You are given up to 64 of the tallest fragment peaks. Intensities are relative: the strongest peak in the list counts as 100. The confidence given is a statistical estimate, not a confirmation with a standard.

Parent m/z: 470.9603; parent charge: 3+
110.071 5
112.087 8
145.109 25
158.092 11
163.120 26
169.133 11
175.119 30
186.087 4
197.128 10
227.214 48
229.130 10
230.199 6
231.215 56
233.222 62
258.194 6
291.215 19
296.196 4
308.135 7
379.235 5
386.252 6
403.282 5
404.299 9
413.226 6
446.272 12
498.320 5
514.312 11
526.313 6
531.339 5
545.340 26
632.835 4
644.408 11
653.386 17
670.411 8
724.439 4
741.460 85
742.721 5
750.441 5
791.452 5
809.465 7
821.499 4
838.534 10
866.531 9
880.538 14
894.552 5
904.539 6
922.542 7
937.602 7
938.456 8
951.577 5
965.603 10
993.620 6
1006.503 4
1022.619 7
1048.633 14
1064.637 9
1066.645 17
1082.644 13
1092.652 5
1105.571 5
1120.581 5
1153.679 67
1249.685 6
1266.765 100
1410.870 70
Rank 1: (itraq4)-IAGQRPVVTVAR (99%)
Molecular formula: C59[13C]3H111N20[15N]O16
Calculated mass: 1409.8589 Da
Bonds covered: 10 of 11
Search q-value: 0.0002
From protein: Large ribosomal subunit protein uL5 (rplE, Q5F5T9)
Residues: 60-71
Taxon: Neisseria gonorrhoeae
Observed mass: 1409.859 Da
Fragment ions:
112.09 → imm(R-NH3)
145.11 → intact tag
158.09 → y1-NH3
175.12 → y1
229.13 → y2-NH3
230.20 → a1
258.19 → b1
296.20 → internal PVV
386.25 → b3
413.23 → internal AGQR
446.27 → y4
514.31 → b4
545.34 → y5
644.41 → y6
653.39 → b5-NH3
670.41 → b5
724.44 → y7-NH3
741.46 → y7
750.44 → b6-NH3
838.53 → a7
866.53 → b7
880.54 → y8-NH3
937.60 → a8
965.60 → b8
1048.63 → b9-H2O
1064.64 → y10-H2O
1066.65 → b9
1082.64 → y10
1153.68 → y11
1410.87 → precursor

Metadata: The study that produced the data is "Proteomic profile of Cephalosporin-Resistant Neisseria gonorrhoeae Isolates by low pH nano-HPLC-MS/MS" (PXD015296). The sample was taken from Neisseria gonorrhoeae. Experimental condition: material: cells; medium: GC agar; time: 20 h growth; extract: whole-cell lysate, tryptic peptides; itraq channels: reference strain ATCC 49226 (114) and three cephalosporin-resistant clinical isolates (115, 116, 117). Digest: trypsin. The spectra were recorded on Q Exactive.